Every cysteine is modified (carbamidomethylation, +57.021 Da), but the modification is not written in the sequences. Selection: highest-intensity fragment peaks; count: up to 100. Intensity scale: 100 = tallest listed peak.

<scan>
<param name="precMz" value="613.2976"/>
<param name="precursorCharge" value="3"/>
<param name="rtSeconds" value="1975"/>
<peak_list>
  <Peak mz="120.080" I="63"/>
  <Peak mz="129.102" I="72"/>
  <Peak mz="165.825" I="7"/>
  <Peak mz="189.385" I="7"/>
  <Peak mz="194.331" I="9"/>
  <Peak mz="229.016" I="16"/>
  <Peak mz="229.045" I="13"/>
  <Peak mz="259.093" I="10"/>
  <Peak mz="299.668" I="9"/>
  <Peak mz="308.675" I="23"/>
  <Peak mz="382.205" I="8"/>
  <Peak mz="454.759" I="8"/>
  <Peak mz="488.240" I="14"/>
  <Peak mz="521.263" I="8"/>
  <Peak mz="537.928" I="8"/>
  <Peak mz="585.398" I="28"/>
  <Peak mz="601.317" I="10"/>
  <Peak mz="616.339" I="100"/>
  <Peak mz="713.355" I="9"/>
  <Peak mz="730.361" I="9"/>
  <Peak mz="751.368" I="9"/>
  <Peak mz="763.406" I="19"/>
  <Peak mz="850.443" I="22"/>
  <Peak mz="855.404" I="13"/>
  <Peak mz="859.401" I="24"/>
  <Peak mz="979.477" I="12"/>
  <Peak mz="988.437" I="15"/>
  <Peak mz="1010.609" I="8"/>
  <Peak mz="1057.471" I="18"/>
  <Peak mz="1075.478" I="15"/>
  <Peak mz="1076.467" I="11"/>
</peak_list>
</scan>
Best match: KTEELEEESFPERSK
Confidence: 0.99
Formula: C78H124N20O31
Calculated mass: 1836.8741 Da
Backbone bonds with an ion: 8 of 14
Observed mass: 1836.871 Da
Peak annotations: y5 (616.339), y5^2+ (308.675), y6 +F (763.406), y6^2+ (382.205), y7 +S (850.443), y8 +E (979.477), y14^2+ (855.404), b4 (488.240), b5 +L (601.317), b6 +E (730.361), b7 +E (859.401), b8 +E (988.437), b9 +S (1075.478), y1-H2O (129.102), y5-H2O^2+ (299.668), b9-H2O (1057.471), internal-EE (259.093), Imm-F (120.080)

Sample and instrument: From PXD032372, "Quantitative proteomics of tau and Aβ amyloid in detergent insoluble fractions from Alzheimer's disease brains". Taxon: Homo sapiens. Digestion: Lys-N. Peptides were fragmented with HCD and the spectra were recorded on Orbitrap Eclipse.